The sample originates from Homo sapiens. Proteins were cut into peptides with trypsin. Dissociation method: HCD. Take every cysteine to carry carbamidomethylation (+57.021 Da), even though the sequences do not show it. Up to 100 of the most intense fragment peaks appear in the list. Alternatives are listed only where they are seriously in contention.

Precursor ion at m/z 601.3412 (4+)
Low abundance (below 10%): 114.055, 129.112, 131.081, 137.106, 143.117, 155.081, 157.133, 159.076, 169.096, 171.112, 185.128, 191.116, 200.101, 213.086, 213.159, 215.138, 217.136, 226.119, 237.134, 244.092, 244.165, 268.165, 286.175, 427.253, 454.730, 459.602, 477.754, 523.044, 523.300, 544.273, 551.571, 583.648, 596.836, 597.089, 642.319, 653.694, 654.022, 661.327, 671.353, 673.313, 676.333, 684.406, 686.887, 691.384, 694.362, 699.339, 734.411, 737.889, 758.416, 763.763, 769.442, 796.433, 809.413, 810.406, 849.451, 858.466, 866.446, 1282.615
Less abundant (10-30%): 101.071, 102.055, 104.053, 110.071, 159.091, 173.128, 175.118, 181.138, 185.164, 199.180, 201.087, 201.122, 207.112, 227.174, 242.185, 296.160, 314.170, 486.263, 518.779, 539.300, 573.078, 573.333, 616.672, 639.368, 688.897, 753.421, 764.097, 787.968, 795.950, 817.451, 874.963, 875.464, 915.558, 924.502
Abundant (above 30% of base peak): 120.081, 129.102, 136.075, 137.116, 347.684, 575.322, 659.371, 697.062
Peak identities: 175.118: y1 +R, 694.362: y5, 347.684: y5++, 454.730: y7++ +VD, 518.779: y8++ +K, 575.322: y9++ +L, 639.368: y10++ +K, 688.897: y11++ +V, 459.602: y11+++, 753.421: y12++ +E, 817.451: y13++ +Q, 874.963: y14++ +D, 583.648: y14+++, 924.502: y15++ +V, 616.672: y15+++, 659.371: y16+++ +K, 697.062: y17+++ +L, 763.763: y19+++ +SL, 573.078: y19++++, 114.055: b1 +(ac)-A, 201.087: b2 +S, 314.170: b3 +L, 427.253: b4 +L, 769.442: b7 +KVD, 866.446: y14-NH3++, 296.160: b3-H2O, 286.175: a3, 596.836: precursor-H2O++++, 597.089: precursor-NH3++++, 101.071: imm. Q, 102.055: imm. E, 120.081: imm. F, 129.112: imm. R, 573.333: y19++++ M+1, 764.097: y19+++ M+1, 875.464: y14++ M+1
Top candidate: (ac)-ASLLKVDQEVKLKVDSFRER 0.99
Elemental formula: C106H180N30O33
Bond coverage: 15 of 19